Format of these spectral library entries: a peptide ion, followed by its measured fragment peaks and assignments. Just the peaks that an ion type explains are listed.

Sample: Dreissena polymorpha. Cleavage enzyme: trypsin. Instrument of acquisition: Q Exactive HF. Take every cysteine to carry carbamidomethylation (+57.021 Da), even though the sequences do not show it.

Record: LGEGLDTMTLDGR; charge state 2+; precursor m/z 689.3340
[102.055]=3091 imm E
[143.118]=2420 a2
[171.112]=5268 b2
[175.119]=4909 y1
[232.140]=9999 y2
[244.093]=3458 int. GEG
[347.169]=1185 y3
[460.252]=1030 y4
[561.302]=4229 y5
[692.341]=4279 y6
[793.385]=6589 y7
[908.411]=9884 y8
[1021.495]=2629 y9
[1078.520]=5809 y10
[1264.585]=2349 y12
Confidence in the match: 0.90

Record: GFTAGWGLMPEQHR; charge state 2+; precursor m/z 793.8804
[110.071]=300 imm H
[120.081]=1647 imm F
[145.097]=312 int. TA-CO
[159.091]=1861 imm W
[173.093]=545 int. TA
[175.119]=2303 y1
[177.102]=2055 a2
[205.097]=1758 b2
[230.114]=286 int. TAG
[244.107]=1024 int. GW
[288.133]=2998 b3-H2O
[301.130]=573 int. GWG
[306.144]=2037 b3
[312.176]=946 y2
[357.192]=295 int. WGL
[359.169]=770 b4-H2O
[416.193]=693 b5-H2O
[434.207]=303 b5
[440.238]=1606 y3
[569.278]=321 y4
[602.275]=285 b6-H2O
[649.306]=1087 y5-NH3
[666.332]=9164 y5
[797.371]=5219 y6
[910.452]=1791 y7
[950.455]=660 y8-NH3
[967.477]=9999 y8
[1153.558]=2575 y9
[1210.576]=5126 y10
[1281.622]=1634 y11
[1382.661]=334 y12
Confidence in the match: 0.99

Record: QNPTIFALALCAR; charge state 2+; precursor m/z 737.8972
[120.081]=7045 imm F
[158.093]=1061 y1-NH3
[171.113]=997 int. PT-CO
[175.119]=4685 y1
[181.097]=2966 int. PT-H2O
[187.145]=3132 int. TI-CO
[197.128]=791 int. TI-H2O
[199.108]=1019 int. PT
[215.139]=1076 int. TI
[225.098]=3215 b2-H2O
[226.083]=2639 b2-NH3
[243.110]=2057 b2
[423.198]=774 b4-H2O
[590.309]=2347 y5
[703.392]=2717 y6
[774.424]=3989 y7
[921.494]=9999 y8
[1034.584]=1175 y9
[1135.636]=1109 y10
[1232.685]=7826 y11
Confidence in the match: 0.99

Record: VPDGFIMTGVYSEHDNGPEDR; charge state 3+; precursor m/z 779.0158
[169.133]=2479 a2
[175.119]=7113 y1
[185.092]=2496 int. PD-CO
[197.128]=1733 b2
[213.087]=5810 int. PD
[270.108]=5806 int. PDG
[290.144]=1628 y2
[320.125]=1820 int. DGF
[417.179]=4880 int. PDGF
[516.243]=1724 b5
[530.262]=2096 int. PDGFI
[573.267]=2640 y5
[659.765]=1806 y11++
[687.310]=9999 y6
[788.341]=4535 y14++
[802.335]=5730 y7
[853.859]=4427 y15++
[910.406]=2650 b17++
[939.393]=5268 y8
[1155.464]=2678 y10
[1318.527]=6713 y11
[1575.657]=2077 y14
Confidence in the match: 0.99

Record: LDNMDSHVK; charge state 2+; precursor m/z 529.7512
[84.081]=1759 imm K-NH3
[86.097]=9999 imm L/I
[87.056]=1251 imm N
[101.107]=359 imm K
[110.072]=2197 imm H
[129.102]=2529 y1-H2O
[130.086]=425 y1-NH3
[147.113]=1527 y1
[201.124]=1902 a2
[229.119]=1649 b2
[246.183]=506 y2
[340.124]=1174 int. DSH
[439.195]=1052 int. DSHV
[470.274]=1827 y4
[585.300]=1826 y5
[716.335]=409 y6
[830.379]=750 y7
[945.402]=1349 y8
Confidence in the match: 0.99